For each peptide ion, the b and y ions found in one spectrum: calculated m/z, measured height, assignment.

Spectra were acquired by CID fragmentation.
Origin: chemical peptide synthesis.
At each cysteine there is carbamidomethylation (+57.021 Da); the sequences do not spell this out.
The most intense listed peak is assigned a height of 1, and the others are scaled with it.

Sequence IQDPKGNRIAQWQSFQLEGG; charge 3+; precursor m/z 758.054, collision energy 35
(242.150 0.02) (b2)
(262.103 0.02) (y3)
(357.177 0.10) (b3)
(375.187 0.03) (y4)
(503.246 0.04) (y5)
(511.791 0.01) (b9²⁺)
(547.309 0.03) (b10²⁺)
(611.339 0.07) (b11²⁺)
(639.346 0.01) (b6)
(650.314 0.04) (y6)
(704.378 0.16) (b12²⁺)
(737.346 0.09) (y7)
(768.408 0.14) (b13²⁺)
(811.924 0.09) (b14²⁺)
(865.405 0.02) (y8)
(885.458 0.34) (b15²⁺)
(949.487 1.00) (b16²⁺)
(958.492 0.40) (y17²⁺)
(1006.029 0.84) (b17²⁺)
(1016.006 0.13) (y18²⁺)
(1051.484 0.03) (y9)
(1070.550 0.27) (b18²⁺)
(1080.035 0.01) (y19²⁺)
(1179.543 0.02) (y10)

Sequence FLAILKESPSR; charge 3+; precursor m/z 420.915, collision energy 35
(261.160 0.13) (b2)
(262.151 0.02) (y2)
(332.197 0.03) (b3)
(359.204 0.02) (y3)
(408.732 0.06) (y7²⁺)
(446.236 0.01) (y4)
(465.274 0.05) (y8²⁺)
(500.793 1.00) (y9²⁺)
(557.335 0.06) (y10²⁺)
(558.365 0.02) (b5)
(575.278 0.02) (y5)

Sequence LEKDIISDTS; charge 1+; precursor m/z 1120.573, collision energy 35
(371.229 0.01) (b3)
(409.157 0.01) (y4)
(486.256 0.11) (b4)
(522.241 0.02) (y5)
(599.340 0.34) (b5)
(635.325 0.03) (y6)
(712.424 0.91) (b6)
(750.352 0.02) (y7)
(799.456 0.28) (b7)
(878.447 0.31) (y8)
(914.483 1.00) (b8)
(1007.489 0.01) (y9)
(1015.531 0.97) (b9)

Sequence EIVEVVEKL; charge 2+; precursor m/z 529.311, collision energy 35
(243.134 0.58) (b2)
(260.197 0.21) (y2)
(342.202 0.07) (b3)
(358.713 0.04) (y6²⁺)
(389.239 0.42) (y3)
(408.247 0.18) (y7²⁺)
(463.763 1.00) (b8²⁺)
(464.789 0.20) (y8²⁺)
(471.245 0.04) (b4)
(488.308 0.88) (y4)
(570.313 0.11) (b5)
(587.376 0.37) (y5)
(669.382 0.09) (b6)
(716.419 0.44) (y6)
(798.424 0.34) (b7)
(815.487 0.41) (y7)
(926.519 0.35) (b8)

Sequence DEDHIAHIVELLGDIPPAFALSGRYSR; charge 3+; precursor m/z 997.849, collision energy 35
(497.163 0.12) (b4)
(528.783 0.01) (y9²⁺)
(564.301 0.02) (y10²⁺)
(580.273 0.04) (b10²⁺)
(610.247 0.10) (b5)
(612.828 0.02) (y11²⁺)
(636.815 0.04) (b11²⁺)
(638.337 0.02) (y5)
(661.354 0.34) (y12²⁺)
(681.284 0.11) (b6)
(693.357 0.01) (b12²⁺)
(717.896 0.92) (y13²⁺)
(725.369 0.01) (y6)
(775.410 0.05) (y14²⁺)
(779.381 0.06) (b14²⁺)
(803.920 0.17) (y15²⁺)
(818.343 0.09) (b7)
(838.453 0.02) (y7)
(860.462 0.09) (y16²⁺)
(909.490 0.02) (y8)
(917.005 0.30) (y17²⁺)
(931.427 0.11) (b8)
(981.526 0.13) (y18²⁺)
(1030.495 0.02) (b9)
(1031.060 0.44) (y19²⁺)
(1077.547 0.01) (b20²⁺)
(1087.602 0.28) (y20²⁺)
(1156.131 0.51) (y21²⁺)
(1159.538 0.05) (b10)
(1191.650 1.00) (y22²⁺)
(1224.648 0.02) (y11)
(1248.192 0.28) (y23²⁺)
(1272.622 0.04) (b11)
(1316.722 0.03) (y24²⁺)
(1321.701 0.05) (y12)
(1385.706 0.05) (b12)
(1409.214 0.01) (b26²⁺)
(1434.785 0.08) (y13)
(1442.727 0.02) (b13)
(1557.754 0.14) (b14)
(1670.838 0.05) (b15)

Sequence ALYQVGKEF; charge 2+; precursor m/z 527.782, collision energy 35
(166.086 0.23) (y1)
(185.128 0.09) (b2)
(295.129 0.11) (y2)
(348.192 0.14) (b3)
(380.721 0.04) (b7²⁺)
(423.224 0.16) (y3)
(435.721 0.76) (y7²⁺)
(445.243 0.32) (b8²⁺)
(476.250 0.19) (b4)
(480.245 0.84) (y4)
(492.263 0.03) (y8²⁺)
(575.319 0.57) (b5)
(579.314 0.46) (y5)
(632.340 0.14) (b6)
(707.372 0.29) (y6)
(760.435 0.37) (b7)
(870.436 0.40) (y7)
(889.478 1.00) (b8)

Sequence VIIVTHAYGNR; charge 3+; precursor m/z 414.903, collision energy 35
(213.160 0.10) (b2)
(326.244 0.01) (b3)
(459.233 0.09) (y8²⁺)
(515.775 1.00) (y9²⁺)
(572.317 0.05) (y10²⁺)